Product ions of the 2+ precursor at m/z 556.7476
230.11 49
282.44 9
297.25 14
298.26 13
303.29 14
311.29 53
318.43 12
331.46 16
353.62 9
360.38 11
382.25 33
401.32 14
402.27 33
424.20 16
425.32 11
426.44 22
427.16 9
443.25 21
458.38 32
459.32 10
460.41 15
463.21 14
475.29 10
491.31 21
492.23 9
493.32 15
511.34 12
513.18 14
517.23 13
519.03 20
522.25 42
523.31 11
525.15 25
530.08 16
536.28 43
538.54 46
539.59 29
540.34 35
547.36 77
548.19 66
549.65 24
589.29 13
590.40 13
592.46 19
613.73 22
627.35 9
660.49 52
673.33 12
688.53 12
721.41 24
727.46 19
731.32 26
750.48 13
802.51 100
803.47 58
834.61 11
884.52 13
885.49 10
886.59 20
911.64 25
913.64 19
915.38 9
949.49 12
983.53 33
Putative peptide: YM[Oxidation]AAAMGPER
ID confidence: 0.99
Not ruled out: none
Modifications: oxidation on M2; Error: +1.4 ppm; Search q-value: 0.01; Residues whose order the peaks leave open: P8-R10
Fragment assignments:
311.29: b2
382.25: b3
401.32: y3
458.38: y4
459.32: y4 13C
475.29: y9^2+
547.36: parent-H2O^2+
589.29: y5
660.49: y6
731.32: y7
802.51: y8
803.47: y8 13C
949.49: y9

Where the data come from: Species in the dataset: Bathymodiolus thermophilus and Bathymodiolus azoricus. The sample: material: gill tissue. Protease used: trypsin. The fragment scans are low resolution (about ±0.5 m/z).